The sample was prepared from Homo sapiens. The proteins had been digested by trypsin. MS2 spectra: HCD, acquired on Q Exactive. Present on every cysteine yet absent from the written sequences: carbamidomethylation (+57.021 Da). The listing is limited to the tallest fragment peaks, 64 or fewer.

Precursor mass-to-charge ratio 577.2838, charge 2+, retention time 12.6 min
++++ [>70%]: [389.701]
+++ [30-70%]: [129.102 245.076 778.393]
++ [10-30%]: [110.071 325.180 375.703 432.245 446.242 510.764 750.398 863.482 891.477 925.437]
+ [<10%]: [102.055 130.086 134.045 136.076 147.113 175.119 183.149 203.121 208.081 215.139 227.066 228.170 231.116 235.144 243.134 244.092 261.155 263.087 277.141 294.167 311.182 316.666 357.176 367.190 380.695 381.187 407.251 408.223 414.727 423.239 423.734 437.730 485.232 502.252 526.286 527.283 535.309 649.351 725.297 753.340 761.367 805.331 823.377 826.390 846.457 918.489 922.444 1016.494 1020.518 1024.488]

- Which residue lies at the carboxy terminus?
  Aspartate, symbol D.

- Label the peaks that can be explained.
  134.045 is y1, 263.087 is y2, 1016.494 is y8, 294.167 is b2, 407.251 is b3, 535.309 is b4, 649.351 is b5, 325.180 is b5 2+, 778.393 is b6, 389.701 is b6 2+, 891.477 is b7, 446.242 is b7 2+, 1020.518 is b8, 510.764 is b8 2+, 245.076 is y2-H2O, 277.141 is b2-NH3, 316.666 is b5-NH3 2+, 761.367 is b6-NH3, 380.695 is b6-H2O 2+, 381.187 is b6-NH3 2+, 437.730 is b7-NH3 2+, 502.252 is b8-NH3 2+, 750.398 is a6, 863.482 is a7, 215.139 is internal EI-CO, 243.134 is internal EI, 244.092 is internal NE, 357.176 is internal NEI, 485.232 is internal LQNE, 102.055 is imm E, 110.071 is imm H

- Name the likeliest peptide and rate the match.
  HRLQNEIED
Chance of being right: 99%

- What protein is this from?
  Myosin-6 (MYH6, P13533), residues 1421 to 1429; the same sequence is also encoded elsewhere (other genes: 1).